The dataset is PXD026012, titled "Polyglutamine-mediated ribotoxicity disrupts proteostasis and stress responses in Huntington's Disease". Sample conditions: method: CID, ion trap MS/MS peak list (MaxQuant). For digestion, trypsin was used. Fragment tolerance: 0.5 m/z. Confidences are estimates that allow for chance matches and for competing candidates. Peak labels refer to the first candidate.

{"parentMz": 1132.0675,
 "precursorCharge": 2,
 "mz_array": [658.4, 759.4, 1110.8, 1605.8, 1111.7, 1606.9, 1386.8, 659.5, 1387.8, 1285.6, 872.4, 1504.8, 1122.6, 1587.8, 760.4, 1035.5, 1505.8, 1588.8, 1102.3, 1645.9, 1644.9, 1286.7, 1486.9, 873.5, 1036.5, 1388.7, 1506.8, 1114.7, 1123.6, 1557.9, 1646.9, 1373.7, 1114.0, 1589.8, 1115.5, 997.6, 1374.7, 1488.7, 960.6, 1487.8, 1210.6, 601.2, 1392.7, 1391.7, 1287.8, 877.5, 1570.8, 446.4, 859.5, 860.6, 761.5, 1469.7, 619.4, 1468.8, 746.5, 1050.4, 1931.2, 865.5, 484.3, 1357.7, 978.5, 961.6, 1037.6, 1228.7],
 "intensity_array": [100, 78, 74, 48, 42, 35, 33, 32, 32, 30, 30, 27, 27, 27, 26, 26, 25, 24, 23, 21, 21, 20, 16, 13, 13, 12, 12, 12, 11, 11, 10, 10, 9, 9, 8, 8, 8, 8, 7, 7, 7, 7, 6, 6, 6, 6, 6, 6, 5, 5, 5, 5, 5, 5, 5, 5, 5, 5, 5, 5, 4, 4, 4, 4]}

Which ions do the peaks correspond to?
| m/z | ion |
|---|---|
| 658.4 | y5 |
| 759.4 | y6 |
| 1605.8 | b14 |
| 1606.9 | b14 M+1 |
| 1386.8 | y11 |
| 659.5 | y5 M+1 |
| 1387.8 | y11 M+1 |
| 1285.6 | y10 |
| 872.4 | y7 |
| 1504.8 | b13 |
| 1122.6 | y9 |
| 1587.8 | b14-H2O |
| 760.4 | y6 M+1 |
| 1035.5 | y8 |
| 1505.8 | b13 M+1 |
| 1645.9 | y13 M+1 |
| 1644.9 | y13 |
| 1286.7 | y10 M+1 |
| 873.5 | y7 M+1 |
| 1036.5 | y8 M+1 |
| 1123.6 | y9 M+1 |
| 1557.9 | y12 |
| 1373.7 | b12-H2O |
| 960.6 | b9-H2O |
| 1210.6 | b11-H2O |
| 601.2 | b6-H2O |
| 1392.7 | b12 M+1 |
| 1391.7 | b12 |
| 877.5 | b8 |
| 446.4 | y3 |
| 859.5 | b8-H2O |
| 619.4 | b6 |
| 978.5 | b9 |
| 961.6 | b9-H2O M+1 |
| 1228.7 | b11 |

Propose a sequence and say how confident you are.
ATFDAISK[Carbamyl]TYSYLTPDLWK
Assignment confidence: 90%